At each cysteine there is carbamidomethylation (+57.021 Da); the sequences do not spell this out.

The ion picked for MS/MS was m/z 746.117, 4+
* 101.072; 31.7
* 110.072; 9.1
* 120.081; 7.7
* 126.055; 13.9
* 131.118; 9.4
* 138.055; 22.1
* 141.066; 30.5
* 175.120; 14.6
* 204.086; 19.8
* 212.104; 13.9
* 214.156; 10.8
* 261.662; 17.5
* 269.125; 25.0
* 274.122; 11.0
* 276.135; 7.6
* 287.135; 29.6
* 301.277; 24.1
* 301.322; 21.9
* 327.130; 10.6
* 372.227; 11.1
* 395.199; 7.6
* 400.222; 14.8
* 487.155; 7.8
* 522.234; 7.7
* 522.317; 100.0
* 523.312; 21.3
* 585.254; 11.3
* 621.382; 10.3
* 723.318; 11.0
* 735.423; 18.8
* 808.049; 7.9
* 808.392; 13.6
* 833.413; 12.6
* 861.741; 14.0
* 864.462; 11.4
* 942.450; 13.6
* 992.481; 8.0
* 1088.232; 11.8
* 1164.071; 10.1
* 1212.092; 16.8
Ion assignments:
175.12	y1
522.32	y4
261.66	y4++
621.38	y5
735.42	y6
864.46	y7
833.41	y14++
942.45	y16++
808.05	y21+++
287.14	b3
400.22	b4
141.07	b2-H2O
269.13	b3-H2O
212.10	int(PN)
274.12	int(IC)
327.13	int(PND)
101.07	imm(Q)
110.07	imm(H)
120.08	imm(F)
Suggested sequence: GTQICPNDLVAFHDFSSDLENVPHLR
Estimated probability: 90%
Could also be: none
Modified residues: only the fixed ones; Chemical formula: C130H197N37O42S; Calculated mass: 2980.4138 Da; Explained intensity: 58%; Bonds covered: 10 of 25; Source protein: Prolargin (PRELP, P51888); Protein's organism: Homo sapiens; Specificity: one end was not made by the enzyme; Order not fixed by the main ion series: G1-Q3, P6-V10, A11-F12, H13-L19, P23-L25

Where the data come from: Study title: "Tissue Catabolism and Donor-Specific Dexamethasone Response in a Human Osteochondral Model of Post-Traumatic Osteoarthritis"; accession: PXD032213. This one is from Homo sapiens. The sample was digested using trypsin. MS instrument: Q Exactive HF-X | fragmentation: HCD.